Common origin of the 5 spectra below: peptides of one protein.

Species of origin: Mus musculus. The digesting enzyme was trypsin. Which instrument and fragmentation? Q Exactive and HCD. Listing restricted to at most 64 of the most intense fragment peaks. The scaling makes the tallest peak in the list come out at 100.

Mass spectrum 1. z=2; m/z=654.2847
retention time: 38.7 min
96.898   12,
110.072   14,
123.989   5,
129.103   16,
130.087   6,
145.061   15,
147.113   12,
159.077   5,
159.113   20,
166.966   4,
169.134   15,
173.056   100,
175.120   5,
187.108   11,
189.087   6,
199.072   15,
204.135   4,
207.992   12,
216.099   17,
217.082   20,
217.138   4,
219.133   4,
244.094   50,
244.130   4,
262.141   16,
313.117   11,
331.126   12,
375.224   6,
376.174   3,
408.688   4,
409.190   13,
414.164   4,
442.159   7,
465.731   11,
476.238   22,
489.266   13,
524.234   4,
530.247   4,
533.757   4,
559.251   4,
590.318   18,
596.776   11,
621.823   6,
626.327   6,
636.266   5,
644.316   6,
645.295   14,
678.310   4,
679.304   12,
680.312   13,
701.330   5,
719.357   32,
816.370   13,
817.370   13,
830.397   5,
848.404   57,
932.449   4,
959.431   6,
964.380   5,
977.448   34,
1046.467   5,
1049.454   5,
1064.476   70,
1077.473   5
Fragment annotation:
129.10	y(1)-H2O
130.09	y(1)-NH3
145.06	a(2)
147.11	y(1)
159.08	internal AS
173.06	b(2)
189.09	internal SE-CO
199.07	internal SE-H2O
216.10	a(3)
217.08	internal SE
244.09	b(3)
244.13	y(2)-H2O
262.14	y(2)
313.12	b(4)-H2O
331.13	b(4)
375.22	y(3)
442.16	b(5)-H2O
489.27	y(4)
524.23	y(9)-NH3^2
559.25	y(10)-H2O^2
590.32	y(5)
596.78	y(11)^2
719.36	y(6)
830.40	y(7)-H2O
848.40	y(7)
959.43	y(8)-H2O
977.45	y(8)
1046.47	y(9)-H2O
1064.48	y(9)
Interpretation: DGASEEETNLS[Formyl]K
P(correct): 90%

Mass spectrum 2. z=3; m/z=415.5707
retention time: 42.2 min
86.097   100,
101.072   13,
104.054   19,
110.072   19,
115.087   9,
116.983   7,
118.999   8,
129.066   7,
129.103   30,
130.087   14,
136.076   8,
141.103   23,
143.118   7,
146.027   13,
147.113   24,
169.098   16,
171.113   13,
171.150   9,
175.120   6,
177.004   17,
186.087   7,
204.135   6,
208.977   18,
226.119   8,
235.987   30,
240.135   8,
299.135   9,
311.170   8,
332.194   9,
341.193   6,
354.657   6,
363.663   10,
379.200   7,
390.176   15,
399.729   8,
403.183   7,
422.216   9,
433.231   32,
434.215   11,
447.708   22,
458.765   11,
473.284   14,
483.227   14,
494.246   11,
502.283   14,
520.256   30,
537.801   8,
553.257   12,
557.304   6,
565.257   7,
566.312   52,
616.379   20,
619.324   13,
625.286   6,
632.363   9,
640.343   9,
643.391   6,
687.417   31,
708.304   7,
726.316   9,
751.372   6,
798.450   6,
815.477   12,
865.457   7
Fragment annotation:
86.10	imm(L/I)
101.07	imm(Q)
129.10	y(1)-H2O
130.09	y(1)-NH3
143.12	a(2)
147.11	y(1)
171.11	b(2)
311.17	b(4)-H2O
399.73	y(7)-NH3^2
458.77	y(8)^2
502.28	y(9)^2
537.80	y(10)^2
557.30	y(11)-H2O^2
566.31	y(11)^2
616.38	y(5)
687.42	y(6)
798.45	y(7)-NH3
815.48	y(7)
Interpretation: IGASTQAAQ[Deamidated]RLK
P(correct): 95%

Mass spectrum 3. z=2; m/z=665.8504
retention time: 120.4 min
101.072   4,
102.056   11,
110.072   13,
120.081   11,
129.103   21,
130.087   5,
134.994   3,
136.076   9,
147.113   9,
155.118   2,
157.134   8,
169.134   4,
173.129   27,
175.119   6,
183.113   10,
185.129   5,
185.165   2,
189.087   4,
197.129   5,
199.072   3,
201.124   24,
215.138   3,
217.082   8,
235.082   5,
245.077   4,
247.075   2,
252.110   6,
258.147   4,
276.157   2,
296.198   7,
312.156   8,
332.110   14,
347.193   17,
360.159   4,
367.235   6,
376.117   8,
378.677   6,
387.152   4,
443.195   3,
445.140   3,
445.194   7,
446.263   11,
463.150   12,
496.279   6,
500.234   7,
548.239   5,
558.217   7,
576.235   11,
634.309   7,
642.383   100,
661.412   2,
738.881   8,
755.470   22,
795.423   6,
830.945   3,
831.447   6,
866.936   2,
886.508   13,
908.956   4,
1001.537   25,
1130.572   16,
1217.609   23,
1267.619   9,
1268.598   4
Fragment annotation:
102.06	imm(E)
129.10	y(1)-H2O
130.09	y(1)-NH3
147.11	y(1)
169.13	internal PV-CO
173.13	a(2)
183.11	b(2)-H2O
189.09	internal SE-CO
197.13	internal PV
199.07	internal SE-H2O
201.12	b(2)
217.08	internal SE
245.08	internal EN[Deamidated]
247.08	internal N[Deamidated]M
258.15	y(2)-H2O
276.16	y(2)
296.20	internal PVV
312.16	b(3)-H2O
332.11	internal SEN[Deamidated]
347.19	y(3)
360.16	internal N[Deamidated]MI
367.24	internal PVVA
376.12	internal EN[Deamidated]M
445.19	b(4)
446.26	y(4)
463.15	internal SEN[Deamidated]M
496.28	internal PVVAE
548.24	a(5)
576.24	b(5)
642.38	y(6)
755.47	y(7)
886.51	y(8)
1001.54	y(9)
1130.57	y(10)
1217.61	y(11)
Interpretation: ISEN[Deamidated]MIPVVAEK
P(correct): 99%

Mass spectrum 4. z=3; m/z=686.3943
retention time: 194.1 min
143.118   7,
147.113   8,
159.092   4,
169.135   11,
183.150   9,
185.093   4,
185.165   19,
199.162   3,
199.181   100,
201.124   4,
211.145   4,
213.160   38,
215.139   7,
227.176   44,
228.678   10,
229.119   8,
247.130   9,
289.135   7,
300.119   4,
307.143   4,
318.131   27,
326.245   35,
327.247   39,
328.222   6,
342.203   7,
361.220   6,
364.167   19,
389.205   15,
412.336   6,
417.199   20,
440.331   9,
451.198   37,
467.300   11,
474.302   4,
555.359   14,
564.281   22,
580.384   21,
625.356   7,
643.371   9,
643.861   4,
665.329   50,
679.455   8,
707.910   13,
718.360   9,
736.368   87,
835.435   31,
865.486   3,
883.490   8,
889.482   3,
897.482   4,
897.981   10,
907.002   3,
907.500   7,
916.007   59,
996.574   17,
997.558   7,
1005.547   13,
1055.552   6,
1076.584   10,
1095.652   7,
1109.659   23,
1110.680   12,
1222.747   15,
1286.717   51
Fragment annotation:
147.11	y(1)
183.15	internal PI-CO
185.17	internal LV-CO
199.18	a(2)
201.12	internal LS
211.15	internal PI
213.16	internal LV
215.14	internal IT
227.18	b(2)
289.14	y(2)-H2O
300.12	internal TTD-H2O
307.14	y(2)
318.13	internal TTD
328.22	b(3)
364.17	y(3)
417.20	internal TTDV
451.20	y(4)
564.28	y(5)
625.36	b(6)-H2O
643.37	b(6)
643.86	y(13)^2
665.33	y(6)
707.91	y(14)^2
718.36	y(7)-H2O
736.37	y(7)
835.44	y(8)
865.49	y(17)^2
907.00	y(18)-H2O^2
907.50	y(18)-NH3^2
916.01	y(18)^2
1005.55	y(10)
1076.58	y(11)
1109.66	b(11)
1222.75	b(12)
1286.72	y(13)
Interpretation: LITTDVKPIAGLVATLSGC[Carbamidomethyl]K
P(correct): 99%

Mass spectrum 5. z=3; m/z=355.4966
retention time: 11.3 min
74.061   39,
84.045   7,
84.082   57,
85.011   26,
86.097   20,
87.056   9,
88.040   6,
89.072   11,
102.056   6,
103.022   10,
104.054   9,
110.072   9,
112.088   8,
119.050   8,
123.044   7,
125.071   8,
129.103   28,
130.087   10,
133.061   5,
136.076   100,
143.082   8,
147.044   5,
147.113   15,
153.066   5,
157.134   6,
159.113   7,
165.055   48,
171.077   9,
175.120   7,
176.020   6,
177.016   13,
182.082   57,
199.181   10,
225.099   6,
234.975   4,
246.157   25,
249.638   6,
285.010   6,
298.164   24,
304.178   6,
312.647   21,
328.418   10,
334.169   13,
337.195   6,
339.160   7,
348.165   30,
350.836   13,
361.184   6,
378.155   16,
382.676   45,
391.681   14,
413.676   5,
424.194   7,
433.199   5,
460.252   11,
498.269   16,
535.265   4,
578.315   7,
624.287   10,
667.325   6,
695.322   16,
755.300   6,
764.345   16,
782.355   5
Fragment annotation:
74.06	imm(T)
88.04	imm(D)
110.07	imm(H)
112.09	imm(R-NH3)
136.08	imm(Y)
182.08	y(1)
225.10	b(2)
312.65	b(6)^2
339.16	b(7)-H2O^2
348.17	b(7)^2
382.68	b(8)-H2O^2
391.68	b(8)^2
433.20	b(9)-H2O^2
624.29	b(6)
667.33	a(7)
695.32	b(7)
764.35	b(8)-H2O
782.36	b(8)
Interpretation: SHRDAGASTY
P(correct): 98%

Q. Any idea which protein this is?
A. Carboxylesterase 1D (Ces1d, Q8VCT4).

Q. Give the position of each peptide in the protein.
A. LITTDVKPIAGLVATLSGCK (255-274), ISENMIPVVAEK (389-400), SHRDAGASTY (434-443), DGASEEETNLSK (481-492), IGASTQAAQRLK (527-538).

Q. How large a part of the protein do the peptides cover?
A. 12%, that is 66 of 565 residues.